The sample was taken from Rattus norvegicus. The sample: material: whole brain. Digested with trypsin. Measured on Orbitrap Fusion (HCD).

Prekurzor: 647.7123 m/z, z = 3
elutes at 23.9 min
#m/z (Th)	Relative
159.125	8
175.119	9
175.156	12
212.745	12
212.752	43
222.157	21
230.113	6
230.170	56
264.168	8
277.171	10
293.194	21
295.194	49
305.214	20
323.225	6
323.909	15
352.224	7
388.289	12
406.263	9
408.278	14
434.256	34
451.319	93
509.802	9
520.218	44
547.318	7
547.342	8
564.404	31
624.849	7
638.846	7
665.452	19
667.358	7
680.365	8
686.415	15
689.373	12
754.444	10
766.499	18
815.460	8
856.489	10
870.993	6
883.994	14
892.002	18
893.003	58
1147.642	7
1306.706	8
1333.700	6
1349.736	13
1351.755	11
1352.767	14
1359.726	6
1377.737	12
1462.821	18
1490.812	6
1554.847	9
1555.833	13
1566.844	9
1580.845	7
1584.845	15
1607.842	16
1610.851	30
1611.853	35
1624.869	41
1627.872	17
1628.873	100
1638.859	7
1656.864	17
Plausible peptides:
1. [TMTpro]-ELRENTQTTIK[TMTpro] 99%
Monoisotopic mass: 1940.1188 Da
Error: -1.9 ppm
Intensity explained: 30%
Bonds covered: 7 of 10
Precursor neutral mass: 1940.115 Da
Residues whose order the peaks leave open: E4-Q7
Interpreted peaks: 305.214 intact tag, 352.224 b3++, 406.263 a1, 434.256 b1, 451.319 y1, 547.342 b2, 564.404 y2, 638.846 b8++, 665.452 y3, 680.365 b9-H2O++, 686.415 b3-NH3, 689.373 b9++, 754.444 y10++, 766.499 y4, 815.460 b4-NH3, 1349.736 a9, 1359.726 b9-H2O, 1377.737 b9, 1462.821 a10, 1490.812 b10